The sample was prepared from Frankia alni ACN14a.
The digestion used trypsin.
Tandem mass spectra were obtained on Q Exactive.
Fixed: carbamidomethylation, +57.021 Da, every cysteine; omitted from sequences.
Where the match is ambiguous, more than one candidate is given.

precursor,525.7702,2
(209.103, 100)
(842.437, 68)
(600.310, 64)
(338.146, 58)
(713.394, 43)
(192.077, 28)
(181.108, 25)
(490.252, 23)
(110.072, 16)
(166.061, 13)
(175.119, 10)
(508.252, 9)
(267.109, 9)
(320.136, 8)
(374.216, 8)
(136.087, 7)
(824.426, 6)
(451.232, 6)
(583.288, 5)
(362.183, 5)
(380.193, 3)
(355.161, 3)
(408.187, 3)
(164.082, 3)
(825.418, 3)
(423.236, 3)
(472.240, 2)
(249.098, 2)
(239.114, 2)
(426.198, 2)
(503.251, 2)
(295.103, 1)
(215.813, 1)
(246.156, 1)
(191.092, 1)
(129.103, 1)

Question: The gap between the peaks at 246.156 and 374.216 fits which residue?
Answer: A gap of 128.060 fits glutamine (Q), residue mass 128.059.

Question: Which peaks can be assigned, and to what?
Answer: 110.072 [immonium H]; 175.119 [y1]; 181.108 [a2]; 191.092 [b2-H2O]; 209.103 [b2]; 239.114 [internal-HE-CO]; 246.156 [y2]; 249.098 [internal-HE-H2O]; 267.109 [internal-HE]; 320.136 [b3-H2O]; 338.146 [b3]; 355.161 [internal-PEQ]; 362.183 [internal-HEL-H2O]; 374.216 [y3]; 380.193 [internal-HEL]; 423.236 [a4]; 426.198 [internal-PEQA]; 451.232 [b4]; 490.252 [y8++]; 583.288 [y5-NH3]; 600.310 [y5]; 713.394 [y6]; 824.426 [y7-H2O]; 825.418 [y7-NH3]; 842.437 [y7]

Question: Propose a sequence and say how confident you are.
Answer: AHELPEQAR (99%)

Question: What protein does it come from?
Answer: DNA gyrase subunit A (gyrA, Q0RUP1), residues 578 to 586.

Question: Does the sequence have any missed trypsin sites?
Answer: No site was missed.